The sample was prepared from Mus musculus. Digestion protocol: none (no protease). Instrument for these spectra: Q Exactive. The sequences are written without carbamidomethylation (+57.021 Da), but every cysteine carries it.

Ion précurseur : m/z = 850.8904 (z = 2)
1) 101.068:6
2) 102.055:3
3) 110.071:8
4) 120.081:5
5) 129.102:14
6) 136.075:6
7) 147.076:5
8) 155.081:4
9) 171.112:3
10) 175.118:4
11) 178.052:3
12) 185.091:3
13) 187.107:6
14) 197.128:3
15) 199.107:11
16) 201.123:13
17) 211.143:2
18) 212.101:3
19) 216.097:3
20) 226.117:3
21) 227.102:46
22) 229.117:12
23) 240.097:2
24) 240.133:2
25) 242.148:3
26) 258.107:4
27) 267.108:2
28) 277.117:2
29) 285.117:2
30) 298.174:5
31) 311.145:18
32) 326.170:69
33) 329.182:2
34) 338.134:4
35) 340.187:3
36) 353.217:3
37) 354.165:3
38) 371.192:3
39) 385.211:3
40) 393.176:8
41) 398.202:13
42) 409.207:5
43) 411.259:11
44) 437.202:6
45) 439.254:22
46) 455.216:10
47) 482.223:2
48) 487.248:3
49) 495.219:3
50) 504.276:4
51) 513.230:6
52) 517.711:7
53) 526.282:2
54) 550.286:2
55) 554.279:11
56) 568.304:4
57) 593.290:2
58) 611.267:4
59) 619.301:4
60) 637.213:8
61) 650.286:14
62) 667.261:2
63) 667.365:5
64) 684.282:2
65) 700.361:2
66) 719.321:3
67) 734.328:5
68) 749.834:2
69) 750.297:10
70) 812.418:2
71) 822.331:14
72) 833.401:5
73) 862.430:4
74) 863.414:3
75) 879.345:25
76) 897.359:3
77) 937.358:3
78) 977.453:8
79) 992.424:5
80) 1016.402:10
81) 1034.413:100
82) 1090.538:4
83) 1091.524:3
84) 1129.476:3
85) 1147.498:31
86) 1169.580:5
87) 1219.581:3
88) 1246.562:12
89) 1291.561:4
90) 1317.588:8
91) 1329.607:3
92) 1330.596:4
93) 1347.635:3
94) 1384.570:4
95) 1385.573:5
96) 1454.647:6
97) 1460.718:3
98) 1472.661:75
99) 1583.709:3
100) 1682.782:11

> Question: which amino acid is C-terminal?
Histidine (H)

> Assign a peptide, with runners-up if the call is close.
VEPEVLPDGDHDLEH
Est. probability: 0.99

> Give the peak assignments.
- y9+, 1034.41
- y13+, 1472.66
- b3+, 326.17
- internal-EP, 227.10
- y10+, 1147.50
- internal-PEVL, 439.25
- y7+, 822.33
- y5+, 650.29
- a2+, 201.12
- y3+, 398.20
- y11+, 1246.56
- b2+, 229.12
- b5+, 554.28
- internal-EP-CO, 199.11
- y9-H2O+, 1016.40
- b4+, 455.22
- immonium H, 110.07
- y9++, 517.71
- b4-H2O+, 437.20
- y4+, 513.23
- y13-H2O+, 1454.65
- b6+, 667.37
- a3+, 298.17
- immonium E, 102.06
- y14-H2O+, 1583.71
- y8+, 937.36
- y10-H2O+, 1129.48
- y4-H2O+, 495.22
- a5+, 526.28
- internal-LP, 211.14
- y2-H2O+, 267.11
- y2+, 285.12